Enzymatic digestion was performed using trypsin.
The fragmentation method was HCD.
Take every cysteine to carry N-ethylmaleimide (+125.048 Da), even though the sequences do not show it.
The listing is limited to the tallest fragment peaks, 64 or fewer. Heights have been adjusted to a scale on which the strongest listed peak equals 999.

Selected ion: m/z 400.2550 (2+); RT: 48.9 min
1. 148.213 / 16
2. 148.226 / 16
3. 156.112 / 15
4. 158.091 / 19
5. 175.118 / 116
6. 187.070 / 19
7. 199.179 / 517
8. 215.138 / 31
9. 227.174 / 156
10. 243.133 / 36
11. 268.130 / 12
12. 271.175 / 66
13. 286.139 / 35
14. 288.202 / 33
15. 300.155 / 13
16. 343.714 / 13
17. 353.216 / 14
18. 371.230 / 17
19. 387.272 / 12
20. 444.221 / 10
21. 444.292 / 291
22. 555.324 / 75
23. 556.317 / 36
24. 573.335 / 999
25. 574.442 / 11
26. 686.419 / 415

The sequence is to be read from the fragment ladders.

For precursor m/z 400.2550 and charge 2+: neutral mass 798.495 Da.

y series, read from the C-terminus, beginning at water plus a proton (19.018):
y1 175.118: +156.100 = R
y2 288.202: +113.084 = L/I
y3 387.272: +99.070 = V
y4 444.292: +57.020 = G
y5 573.335: +129.043 = E
y6 686.419: +113.084 = L/I
Delta mass, final y ion to intact peptide (MH+): 113.08 = L/I

Matched to ILEGVIR, 798.496 Da calc. Caveat: nothing in these steps tells L from I.

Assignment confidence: very strong
What each peak is:
- 573.335: y5
- 199.179: a2
- 686.419: y6
- 444.292: y4
- 227.174: b2
- 175.118: y1
- 555.324: y5-H2O
- 271.175: y2-NH3
- 243.133: int(LE)
- 286.139: int(EGV)
- 288.202: y2
- 215.138: int(LE-CO)
- 158.091: y1-NH3
- 187.070: int(EG)
- 300.155: int(LEG)
- 343.714: y6(2+)
- 387.272: y3
- 268.130: int(EGV-H2O)